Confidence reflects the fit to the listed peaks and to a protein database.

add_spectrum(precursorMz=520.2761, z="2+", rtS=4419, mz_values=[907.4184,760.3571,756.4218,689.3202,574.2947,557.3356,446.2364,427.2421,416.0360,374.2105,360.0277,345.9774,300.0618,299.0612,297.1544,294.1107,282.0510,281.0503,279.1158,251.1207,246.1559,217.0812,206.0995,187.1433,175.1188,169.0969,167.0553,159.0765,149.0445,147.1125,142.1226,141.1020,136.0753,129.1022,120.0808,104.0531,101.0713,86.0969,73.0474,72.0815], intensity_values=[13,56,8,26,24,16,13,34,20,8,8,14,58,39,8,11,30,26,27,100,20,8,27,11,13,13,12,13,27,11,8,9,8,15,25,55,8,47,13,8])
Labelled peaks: y_1 +K = 147.1125, y_5 = 557.3356, y_7 +AQ = 756.4218, y_8²⁺ +P = 427.2421, y_1-H2O = 129.1022, a_2 = 159.0765, Imm-L/I = 86.0969, Imm-Q = 101.0713
Ranked matches: {"DAPAQPALEK": "strong"}
Chemical formula: C45H74N12O16 | Calculated mass: 1038.5346 Da | Precursor mass error: +3.0 ppm | Cleavages seen: 4 of 9 | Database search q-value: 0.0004 | Source protein: Splicing factor 3A subunit 2 (TRIADDRAFT_63497, B3RL45) | Location: 92-101
Likely also present: MFADQAEAR (2+), giving y_1 = 175.1188, y_2 = 246.1559, b_2 = 279.1158, y_4 = 446.2364, y_5 = 574.2947, y_6 = 689.3202, y_7 = 760.3571

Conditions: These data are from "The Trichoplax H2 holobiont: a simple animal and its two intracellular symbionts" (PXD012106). The sample was obtained from Trichoplax sp. H2. Recorded for this sample: material: whole animals. Proteins were cut into peptides with trypsin. Peptides were fragmented with HCD and the spectra were recorded on Q Exactive.